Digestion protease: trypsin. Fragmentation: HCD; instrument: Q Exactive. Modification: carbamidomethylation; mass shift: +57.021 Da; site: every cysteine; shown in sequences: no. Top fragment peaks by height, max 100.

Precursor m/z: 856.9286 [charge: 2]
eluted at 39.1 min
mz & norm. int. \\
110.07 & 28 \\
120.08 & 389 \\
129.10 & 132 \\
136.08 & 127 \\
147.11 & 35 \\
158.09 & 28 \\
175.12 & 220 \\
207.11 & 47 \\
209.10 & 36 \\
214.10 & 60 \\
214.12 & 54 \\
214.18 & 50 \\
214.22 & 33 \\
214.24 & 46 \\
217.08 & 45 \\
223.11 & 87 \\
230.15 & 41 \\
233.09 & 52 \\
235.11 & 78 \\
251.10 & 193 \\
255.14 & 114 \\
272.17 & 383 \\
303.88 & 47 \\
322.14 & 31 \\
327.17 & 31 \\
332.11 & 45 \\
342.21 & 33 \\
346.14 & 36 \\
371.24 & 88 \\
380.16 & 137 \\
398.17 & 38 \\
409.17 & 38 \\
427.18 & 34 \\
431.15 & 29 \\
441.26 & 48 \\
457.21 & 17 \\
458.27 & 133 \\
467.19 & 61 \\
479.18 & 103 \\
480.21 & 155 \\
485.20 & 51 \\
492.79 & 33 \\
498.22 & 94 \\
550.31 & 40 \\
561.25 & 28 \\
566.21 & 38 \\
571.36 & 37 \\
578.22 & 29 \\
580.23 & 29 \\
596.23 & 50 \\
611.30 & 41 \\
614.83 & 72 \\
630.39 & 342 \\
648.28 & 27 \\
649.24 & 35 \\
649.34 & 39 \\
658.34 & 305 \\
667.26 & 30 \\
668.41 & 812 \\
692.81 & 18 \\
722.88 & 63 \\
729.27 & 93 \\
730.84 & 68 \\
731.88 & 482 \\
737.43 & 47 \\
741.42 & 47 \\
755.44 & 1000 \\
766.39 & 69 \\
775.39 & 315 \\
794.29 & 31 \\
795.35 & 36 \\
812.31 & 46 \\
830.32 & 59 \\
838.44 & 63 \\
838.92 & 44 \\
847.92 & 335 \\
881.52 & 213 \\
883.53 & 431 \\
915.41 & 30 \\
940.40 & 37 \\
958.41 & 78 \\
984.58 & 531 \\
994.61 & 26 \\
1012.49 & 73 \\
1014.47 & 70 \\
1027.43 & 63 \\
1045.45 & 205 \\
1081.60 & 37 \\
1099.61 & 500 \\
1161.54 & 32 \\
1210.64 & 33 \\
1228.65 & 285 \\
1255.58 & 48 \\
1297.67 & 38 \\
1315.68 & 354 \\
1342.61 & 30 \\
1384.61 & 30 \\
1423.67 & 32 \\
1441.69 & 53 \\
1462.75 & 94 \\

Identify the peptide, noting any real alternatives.
1. YSFSEDTKSPLSVPR [99%]

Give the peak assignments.
| m/z | ion |
|---|---|
| 120.08 | immonium F |
| 136.08 | immonium Y |
| 158.09 | y1-NH3 |
| 175.12 | y1 |
| 207.11 | internal SF-CO |
| 217.08 | internal SE |
| 223.11 | a2 |
| 230.15 | internal TK |
| 233.09 | b2-H2O |
| 235.11 | internal SF |
| 251.10 | b2 |
| 255.14 | y2-NH3 |
| 272.17 | y2 |
| 322.14 | internal SFS |
| 332.11 | internal SED |
| 371.24 | y3 |
| 380.16 | b3-H2O |
| 398.17 | b3 |
| 457.21 | a4 |
| 458.27 | y4 |
| 467.19 | b4-H2O |
| 479.18 | internal FSED |
| 485.20 | b4 |
| 492.79 | y9++ |
| 550.31 | y10++ |
| 571.36 | y5 |
| 596.23 | b5-H2O |
| 614.83 | y11++ |
| 649.34 | y12-H2O++ |
| 658.34 | y12++ |
| 668.41 | y6 |
| 722.88 | y13-H2O++ |
| 729.27 | b6 |
| 731.88 | y13++ |
| 737.43 | y7-H2O |
| 755.44 | y7 |
| 766.39 | y14-H2O++ |
| 775.39 | y14++ |
| 812.31 | b7-H2O |
| 830.32 | b7 |
| 847.92 | p-H2O++ |
| 883.53 | y8 |
| 940.40 | b8-H2O |
| 958.41 | b8 |
| 984.58 | y9 |
| 1027.43 | b9-H2O |
| 1045.45 | b9 |
| 1081.60 | y10-H2O |
| 1099.61 | y10 |
| 1210.64 | y11-H2O |
| 1228.65 | y11 |
| 1255.58 | b11 |
| 1297.67 | y12-H2O |
| 1315.68 | y12 |
| 1342.61 | b12 |
| 1423.67 | b13-H2O |
| 1441.69 | b13 |
| 1462.75 | y13 |

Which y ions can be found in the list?
y1, y2, y3, y4, y5, y6, y7, y8, y9, y10, y11, y12, y13 and y14.

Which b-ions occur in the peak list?
b2, b3, b4, b6, b7, b8, b9, b11, b12 and b13.

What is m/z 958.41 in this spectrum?
m/z 958.41 is identified as b8, representing the first 8 residues (YSFSEDTK), charge 1+.